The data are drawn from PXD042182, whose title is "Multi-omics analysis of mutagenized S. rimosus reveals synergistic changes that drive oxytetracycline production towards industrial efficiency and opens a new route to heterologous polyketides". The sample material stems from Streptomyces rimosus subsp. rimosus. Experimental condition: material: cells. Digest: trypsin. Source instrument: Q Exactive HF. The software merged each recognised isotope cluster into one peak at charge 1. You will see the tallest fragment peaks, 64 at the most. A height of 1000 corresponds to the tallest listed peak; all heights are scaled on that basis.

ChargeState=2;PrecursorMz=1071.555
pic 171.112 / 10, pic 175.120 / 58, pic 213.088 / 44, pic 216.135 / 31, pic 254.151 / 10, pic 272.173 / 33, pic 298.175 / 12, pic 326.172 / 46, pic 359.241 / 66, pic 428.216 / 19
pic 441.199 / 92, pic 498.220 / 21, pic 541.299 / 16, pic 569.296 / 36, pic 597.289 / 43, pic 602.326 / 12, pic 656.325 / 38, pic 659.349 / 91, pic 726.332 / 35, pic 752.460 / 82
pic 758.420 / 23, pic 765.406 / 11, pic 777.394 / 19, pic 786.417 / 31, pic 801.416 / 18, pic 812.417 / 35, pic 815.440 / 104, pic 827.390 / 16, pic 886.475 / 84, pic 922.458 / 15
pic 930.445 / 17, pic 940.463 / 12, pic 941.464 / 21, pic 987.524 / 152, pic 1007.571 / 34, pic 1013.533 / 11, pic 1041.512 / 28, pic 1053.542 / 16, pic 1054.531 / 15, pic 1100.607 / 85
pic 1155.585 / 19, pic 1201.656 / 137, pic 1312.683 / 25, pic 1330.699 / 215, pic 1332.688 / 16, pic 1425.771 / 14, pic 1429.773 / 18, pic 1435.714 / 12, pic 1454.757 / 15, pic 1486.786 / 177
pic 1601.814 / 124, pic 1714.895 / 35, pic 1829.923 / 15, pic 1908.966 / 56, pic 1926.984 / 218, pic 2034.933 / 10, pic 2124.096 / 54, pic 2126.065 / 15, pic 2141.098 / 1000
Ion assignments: 1926.984 y20+, 1330.699 y14+, 1486.786 y16+, 987.524 y11+, 1201.656 y13+, 1601.814 y17+, 815.440 y9+, 441.199 int. PDLD, 659.349 y7+, 1100.607 y12+, 886.475 y10+, 359.241 y3+, 175.120 y1+, 1908.966 y20-H2O+, 326.172 int. PDL, 213.088 int. PD, 597.289 int. PDLDGV, 656.325 b6+, 569.296 b11-H2O++, 1714.895 y18+, 812.417 b8+, 216.135 b2+, 1312.683 y14-H2O+, 758.420 y8+, 498.220 int. PDLDG, 941.464 b9+, 1155.585 b11+, 428.216 b4+, 801.416 y17++, 1429.773 y15+, 541.299 b5+, 1829.923 y19+, 602.326 y6+
Match: SKPDLDGVETLTAGVGGADALR, 0.99
Modified residues: none
Chemical formula: C90H152N26O34
Calculated mass: 2141.0964 Da
Intensity explained: 58%
Backbone bonds with an ion: 17 of 21
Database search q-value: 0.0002
Protein: Amidophosphoribosyltransferase (purF, A0ABY3Z4F9)
Protein's organism: Streptomyces rimosus
Precursor neutral mass: 2141.095 Da
Order not fixed by the main ion series: S1-K2, G17-D19, A20-L21